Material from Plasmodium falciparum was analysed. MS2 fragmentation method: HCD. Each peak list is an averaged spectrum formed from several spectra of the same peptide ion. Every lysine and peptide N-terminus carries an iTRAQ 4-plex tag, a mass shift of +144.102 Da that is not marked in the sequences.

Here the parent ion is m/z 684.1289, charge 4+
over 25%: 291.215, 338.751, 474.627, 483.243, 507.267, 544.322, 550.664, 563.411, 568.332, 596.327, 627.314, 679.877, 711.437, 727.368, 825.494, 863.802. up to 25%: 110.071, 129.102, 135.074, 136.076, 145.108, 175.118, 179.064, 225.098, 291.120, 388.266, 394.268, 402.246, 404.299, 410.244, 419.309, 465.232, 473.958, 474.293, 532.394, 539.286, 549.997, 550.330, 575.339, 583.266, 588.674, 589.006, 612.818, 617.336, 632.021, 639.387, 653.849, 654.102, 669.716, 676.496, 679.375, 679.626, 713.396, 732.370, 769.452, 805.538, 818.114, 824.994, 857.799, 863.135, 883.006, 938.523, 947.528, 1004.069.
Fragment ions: 291.215 is y1 +K | 563.411 is y2 +K | 676.496 is y3 +I | 338.751 is y3++ | 805.538 is y4 +E | 575.339 is y7++ +SQE | 711.437 is y8++ +K | 474.627 is y8+++ | 825.494 is y10++ +LD | 550.664 is y10+++ | 883.006 is y11++ +D | 589.006 is y11+++ | 947.528 is y12++ +E | 632.021 is y12+++ | 1004.069 is y13++ +L | 669.716 is y13+++ | 713.396 is y14+++ +M | 818.114 is y17+++ +SNL | 483.243 is b3 +HSN | 596.327 is b4 +L | 727.368 is b5 +M | 394.268 is y4-H2O++ | 938.523 is y12-H2O++ | 465.232 is b3-H2O | 568.332 is a4 | 679.626 is p-H2O++++ | 679.877 is p-NH3++++ | 617.336 is int. KSQE | 110.071 is Imm-H | 145.108 is tag ion
Top hit: HSNLMLEDLDKSQEEIKK (99%)
Modified residues: only the fixed ones
Formula: C107[13C]12H201N29[15N]4O37S
Cleavages seen: 13 of 17
Order not fixed by the main ion series: S2-N3, L9-D10, S12-E14